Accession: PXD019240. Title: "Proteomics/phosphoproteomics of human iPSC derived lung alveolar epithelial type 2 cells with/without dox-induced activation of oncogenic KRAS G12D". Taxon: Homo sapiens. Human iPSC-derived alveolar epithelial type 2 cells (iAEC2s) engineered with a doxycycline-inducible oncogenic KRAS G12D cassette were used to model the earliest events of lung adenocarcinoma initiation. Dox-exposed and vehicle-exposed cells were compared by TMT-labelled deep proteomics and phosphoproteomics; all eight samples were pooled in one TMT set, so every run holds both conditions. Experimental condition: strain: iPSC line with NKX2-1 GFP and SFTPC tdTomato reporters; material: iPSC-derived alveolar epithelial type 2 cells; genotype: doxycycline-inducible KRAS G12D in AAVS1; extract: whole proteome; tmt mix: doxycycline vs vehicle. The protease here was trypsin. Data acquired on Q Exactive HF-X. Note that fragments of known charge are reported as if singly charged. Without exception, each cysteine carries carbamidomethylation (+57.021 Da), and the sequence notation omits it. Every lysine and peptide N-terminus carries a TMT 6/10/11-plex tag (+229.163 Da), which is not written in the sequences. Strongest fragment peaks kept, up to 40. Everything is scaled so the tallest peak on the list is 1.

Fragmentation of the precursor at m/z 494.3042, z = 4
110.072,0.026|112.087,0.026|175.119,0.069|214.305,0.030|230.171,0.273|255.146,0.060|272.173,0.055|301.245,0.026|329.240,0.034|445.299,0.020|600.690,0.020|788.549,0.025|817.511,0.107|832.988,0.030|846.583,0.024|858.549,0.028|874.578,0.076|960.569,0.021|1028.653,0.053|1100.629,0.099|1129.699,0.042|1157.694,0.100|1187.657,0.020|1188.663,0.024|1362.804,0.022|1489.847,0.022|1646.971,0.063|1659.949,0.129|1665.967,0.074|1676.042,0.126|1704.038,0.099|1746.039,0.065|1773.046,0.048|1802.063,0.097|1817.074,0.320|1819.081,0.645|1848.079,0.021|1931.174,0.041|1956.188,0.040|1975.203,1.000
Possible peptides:
#1 VTKSPGETSKPR - 0.99
Modified residues: only the fixed ones | Matched intensity: 27% | Bond coverage: 7 of 11 | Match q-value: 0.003 | Source protein: NSFL1 cofactor p47 (NSFL1C, Q9UNZ2) | Location: 137-148 | Neutral mass: 1973.188 Da
Peaks accounted for:
mz,ion
175.119,y1
272.173,y2
817.511,y5
1100.629,y8
1187.657,y9
329.240,b1
874.578,b4
1028.653,b6
1157.694,b7
255.146,y2-NH3
301.245,a1
846.583,a4
1129.699,a7
112.087,imm. R-NH3
230.171,cleaved tag
1188.663,y9 M+1